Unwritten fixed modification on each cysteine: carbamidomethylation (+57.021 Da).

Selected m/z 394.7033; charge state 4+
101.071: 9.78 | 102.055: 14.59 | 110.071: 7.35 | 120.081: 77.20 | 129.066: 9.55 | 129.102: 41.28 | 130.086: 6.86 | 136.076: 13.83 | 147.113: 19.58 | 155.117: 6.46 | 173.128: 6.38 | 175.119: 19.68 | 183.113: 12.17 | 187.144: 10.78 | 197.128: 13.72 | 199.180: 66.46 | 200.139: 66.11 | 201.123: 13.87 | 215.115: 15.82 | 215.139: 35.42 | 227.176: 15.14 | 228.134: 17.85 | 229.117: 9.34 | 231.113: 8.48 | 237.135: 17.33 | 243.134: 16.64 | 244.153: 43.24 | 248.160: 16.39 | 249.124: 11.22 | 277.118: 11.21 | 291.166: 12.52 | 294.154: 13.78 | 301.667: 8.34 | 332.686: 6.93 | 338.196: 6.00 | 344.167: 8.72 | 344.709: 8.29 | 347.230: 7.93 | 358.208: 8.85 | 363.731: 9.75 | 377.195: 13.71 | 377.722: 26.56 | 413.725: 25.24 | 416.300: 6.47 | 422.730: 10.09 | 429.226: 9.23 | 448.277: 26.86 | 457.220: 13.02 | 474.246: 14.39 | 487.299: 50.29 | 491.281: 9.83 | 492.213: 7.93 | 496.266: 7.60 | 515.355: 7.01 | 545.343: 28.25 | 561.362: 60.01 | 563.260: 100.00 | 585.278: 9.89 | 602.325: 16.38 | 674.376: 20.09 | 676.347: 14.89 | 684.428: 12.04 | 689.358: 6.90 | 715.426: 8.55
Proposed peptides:
1. VHGYQFEIDPSKR 99%
Chemical formula: C71H106N20O21
Precursor mass error: -0.0 ppm
Bond coverage: 9 of 12
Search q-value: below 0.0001
Measured neutral mass: 1574.784 Da
Peaks accounted for:
  101.07 imm Q
  102.06 imm E
  110.07 imm H
  120.08 imm F
  136.08 imm Y
  175.12 y1
  237.14 b2
  244.15 y4(2+)
  294.15 b3
  301.67 y5(2+)
  358.21 y6(2+)
  413.73 y7-18(2+)
  422.73 y7(2+)
  429.23 a4
  457.22 b4
  487.30 y4
  496.27 y8(2+)
  585.28 b5
  602.33 y5

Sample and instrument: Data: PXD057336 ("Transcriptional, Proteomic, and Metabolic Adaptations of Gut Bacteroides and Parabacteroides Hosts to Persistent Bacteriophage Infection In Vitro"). Digestion: trypsin. Instrument and fragmentation method: Orbitrap Exploris 480, HCD.